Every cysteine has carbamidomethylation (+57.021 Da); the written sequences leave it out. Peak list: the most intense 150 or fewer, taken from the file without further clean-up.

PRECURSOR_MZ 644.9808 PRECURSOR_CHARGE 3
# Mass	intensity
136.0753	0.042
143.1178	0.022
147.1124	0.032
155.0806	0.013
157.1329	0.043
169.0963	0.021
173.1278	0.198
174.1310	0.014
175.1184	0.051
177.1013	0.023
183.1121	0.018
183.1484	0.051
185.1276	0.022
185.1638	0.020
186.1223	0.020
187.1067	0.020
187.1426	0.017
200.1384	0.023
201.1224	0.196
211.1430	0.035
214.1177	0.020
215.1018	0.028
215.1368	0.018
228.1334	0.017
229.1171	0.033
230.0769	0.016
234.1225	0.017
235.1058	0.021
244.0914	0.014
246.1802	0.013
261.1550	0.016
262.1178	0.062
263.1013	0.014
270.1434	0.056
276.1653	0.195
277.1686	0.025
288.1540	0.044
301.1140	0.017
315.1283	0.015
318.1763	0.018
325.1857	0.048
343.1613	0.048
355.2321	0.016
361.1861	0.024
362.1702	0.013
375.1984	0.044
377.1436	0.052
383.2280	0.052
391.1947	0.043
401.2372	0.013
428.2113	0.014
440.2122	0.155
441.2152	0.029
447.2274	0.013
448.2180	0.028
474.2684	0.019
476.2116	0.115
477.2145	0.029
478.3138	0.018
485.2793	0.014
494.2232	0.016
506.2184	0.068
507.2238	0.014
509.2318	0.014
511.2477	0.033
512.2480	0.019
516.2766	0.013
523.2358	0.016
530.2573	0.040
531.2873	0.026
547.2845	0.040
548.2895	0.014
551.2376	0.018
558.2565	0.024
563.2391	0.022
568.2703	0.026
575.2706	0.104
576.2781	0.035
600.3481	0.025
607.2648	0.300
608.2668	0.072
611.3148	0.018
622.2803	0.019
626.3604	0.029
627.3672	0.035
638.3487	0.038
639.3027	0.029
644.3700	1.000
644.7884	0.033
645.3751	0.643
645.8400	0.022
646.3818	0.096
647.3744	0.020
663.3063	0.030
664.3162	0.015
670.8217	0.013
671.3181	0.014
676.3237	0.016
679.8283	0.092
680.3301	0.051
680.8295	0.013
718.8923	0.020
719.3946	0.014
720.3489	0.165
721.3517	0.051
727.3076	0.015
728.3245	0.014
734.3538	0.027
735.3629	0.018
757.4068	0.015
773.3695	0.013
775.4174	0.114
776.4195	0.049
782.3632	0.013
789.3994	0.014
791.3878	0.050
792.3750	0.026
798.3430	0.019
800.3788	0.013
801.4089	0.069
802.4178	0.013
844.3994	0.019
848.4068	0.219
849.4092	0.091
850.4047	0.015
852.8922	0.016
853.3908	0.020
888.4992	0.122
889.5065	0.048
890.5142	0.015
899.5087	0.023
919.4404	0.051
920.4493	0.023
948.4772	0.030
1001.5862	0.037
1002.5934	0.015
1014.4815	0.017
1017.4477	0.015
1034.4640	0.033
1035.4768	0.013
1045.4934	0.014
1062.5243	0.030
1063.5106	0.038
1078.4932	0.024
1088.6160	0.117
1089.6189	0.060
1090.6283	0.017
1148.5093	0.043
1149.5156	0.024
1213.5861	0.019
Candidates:
* VDFNVPLNDAGAITDDTR	very high
Modified residues: none
Elemental formula: C82H129N23O31
Calculated mass: 1931.9225 Da
Precursor error: -1.0 ppm
Explained intensity: 34%
Bond coverage: 15 of 17
Observed mass: 1931.921 Da
Residues whose order the peaks leave open: V1-D2, P6-L7
Interpreted peaks: 175.1184 y1; 187.1067 a2; 215.1018 b2; 244.0914 internal DAG; 276.1653 y2; 277.1686 y2 iso1; 301.1140 internal NDA; 315.1283 internal DAGA; 325.1857 internal PLN; 343.1613 internal LND; 361.1861 internal FNV; 362.1702 b3; 377.1436 internal DFN; 391.1947 y3; 440.2122 internal PLND; 441.2152 internal PLND iso1; 448.2180 a4; 476.2116 b4; 477.2145 b4 iso1; 506.2184 y4; 507.2238 y4 iso1; 511.2477 internal PLNDA; 512.2480 internal PLNDA iso1; 558.2565 b5-NH3; 568.2703 internal PLNDAG; 607.2648 y5; 608.2668 y5 iso1; 639.3027 parent-NH3+++; 670.8217 y13-H2O++; 671.3181 y13-NH3++; 679.8283 y13++; 680.3301 y13++ iso1; 680.8295 y13++ iso2; 720.3489 y6; 721.3517 y6 iso1; 773.3695 y7-H2O; 791.3878 y7; 848.4068 y8; 849.4092 y8 iso1; 919.4404 y9; 920.4493 y9 iso1; 1014.4815 b9; 1017.4477 y10-NH3; 1034.4640 y10; 1148.5093 y11; 1149.5156 y11 iso1; 1213.5861 b12

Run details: enzyme=trypsin. MS/MS on Q Exactive, fragmentation by HCD.